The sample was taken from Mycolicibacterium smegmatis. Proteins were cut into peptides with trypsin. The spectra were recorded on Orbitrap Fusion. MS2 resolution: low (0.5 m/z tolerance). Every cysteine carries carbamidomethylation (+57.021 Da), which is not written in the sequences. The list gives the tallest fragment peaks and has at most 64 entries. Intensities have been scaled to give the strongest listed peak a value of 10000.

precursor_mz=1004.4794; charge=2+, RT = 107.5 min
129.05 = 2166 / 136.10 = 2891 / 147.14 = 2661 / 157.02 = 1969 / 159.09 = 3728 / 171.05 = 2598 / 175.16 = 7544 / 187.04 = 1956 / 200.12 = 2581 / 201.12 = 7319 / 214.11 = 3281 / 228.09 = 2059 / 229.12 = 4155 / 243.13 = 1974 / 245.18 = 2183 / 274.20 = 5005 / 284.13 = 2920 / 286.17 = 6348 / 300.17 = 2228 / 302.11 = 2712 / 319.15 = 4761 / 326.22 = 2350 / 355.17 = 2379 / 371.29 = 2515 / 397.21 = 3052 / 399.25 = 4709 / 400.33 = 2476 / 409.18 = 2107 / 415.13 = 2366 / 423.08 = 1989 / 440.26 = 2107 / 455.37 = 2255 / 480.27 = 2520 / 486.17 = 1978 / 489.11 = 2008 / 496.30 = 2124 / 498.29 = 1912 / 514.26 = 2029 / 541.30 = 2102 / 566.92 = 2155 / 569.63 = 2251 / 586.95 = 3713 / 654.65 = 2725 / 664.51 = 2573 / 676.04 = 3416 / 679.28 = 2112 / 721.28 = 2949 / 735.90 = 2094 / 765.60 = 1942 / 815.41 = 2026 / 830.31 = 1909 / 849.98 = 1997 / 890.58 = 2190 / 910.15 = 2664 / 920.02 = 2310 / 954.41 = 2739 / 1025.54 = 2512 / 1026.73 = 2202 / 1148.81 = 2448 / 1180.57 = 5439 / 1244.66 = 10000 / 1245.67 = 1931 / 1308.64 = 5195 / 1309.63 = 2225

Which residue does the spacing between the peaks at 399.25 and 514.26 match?
The gap comes to 115.01. The residue that fits is aspartate (D), residue mass 115.03.

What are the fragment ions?
| m/z | ion |
|---|---|
| 175.16 | y1 |
| 423.08 | y3 |
| 480.27 | y4 |
| 954.41 | y8 |
| 1025.54 | y9 |
| 1308.64 | y12 |
| 890.58 | y16++ |
| 229.12 | b2 |
| 286.17 | b3 |
| 399.25 | b4 |
| 514.26 | b5 |
| 496.30 | b5-H2O |
| 201.12 | a2 |
| 371.29 | a4 |
| 486.17 | a5 |
| 159.09 | W immonium |
| 1309.63 | y12 isotope |

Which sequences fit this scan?
DLGLDWPADALTM[Oxidation]IGM[Oxidation]TR
How sure: 0.99

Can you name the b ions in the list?
b2, b3, b4 and b5.